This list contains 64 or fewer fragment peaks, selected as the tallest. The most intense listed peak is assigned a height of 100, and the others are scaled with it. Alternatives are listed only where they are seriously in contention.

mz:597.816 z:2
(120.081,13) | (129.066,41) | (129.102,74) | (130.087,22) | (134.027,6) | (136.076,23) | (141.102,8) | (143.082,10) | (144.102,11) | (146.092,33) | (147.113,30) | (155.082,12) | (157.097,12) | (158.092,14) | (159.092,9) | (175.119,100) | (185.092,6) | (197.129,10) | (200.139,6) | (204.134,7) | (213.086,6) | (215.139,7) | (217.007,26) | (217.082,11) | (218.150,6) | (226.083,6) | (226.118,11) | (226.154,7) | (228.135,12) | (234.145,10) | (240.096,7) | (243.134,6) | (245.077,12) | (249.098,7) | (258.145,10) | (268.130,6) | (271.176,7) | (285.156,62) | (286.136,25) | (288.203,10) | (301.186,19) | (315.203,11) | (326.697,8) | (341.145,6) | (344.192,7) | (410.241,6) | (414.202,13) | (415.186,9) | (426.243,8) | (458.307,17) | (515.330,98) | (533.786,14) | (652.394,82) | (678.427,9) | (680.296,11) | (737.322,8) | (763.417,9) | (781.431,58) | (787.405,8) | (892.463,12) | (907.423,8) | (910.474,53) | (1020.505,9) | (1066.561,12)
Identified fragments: 175.119: y1 +R, 288.203: y2 +I, 458.307: y4 +GL, 515.330: y5 +G, 652.394: y6 +H, 326.697: y6(2+), 781.431: y7 +E, 910.474: y8 +E, 1066.561: y9 +K[Formyl], 533.786: y9(2+), 129.066: b2 +GA, 285.156: b3 +K[Formyl], 414.202: b4 +E, 680.296: b6 +EH, 737.322: b7 +G, 907.423: b9 +GL, 1020.505: b10 +I, 158.092: y1-NH3, 271.176: y2-NH3, 763.417: y7-H2O, 892.463: y8-H2O, 268.130: b3-NH3, 200.139: internal AK[Formyl]-CO, 228.135: internal AK[Formyl]
Sequence: GAK[Formyl]EEHGGLIR - 0.90
PTMs: formylation on K3
Chemical formula: C50H83N17O17
Protein match: Splicing factor U2AF 65 kDa subunit (U2af2, P26369)
Protein positions: 68-78
Protein's organism: Mus musculus
Residues whose order the peaks leave open: G1-A2, G8-L9

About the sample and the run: The sample derives from Mus musculus. Experimental condition: strain: E14 embryonic stem cells; material: cells; treatment: control: 3HA tag only (empty pCAG-3HA); extract: anti-HA immunoprecipitation. Enzyme used for proteolysis: trypsin. The instrument was Q Exactive, and the fragmentation method was HCD.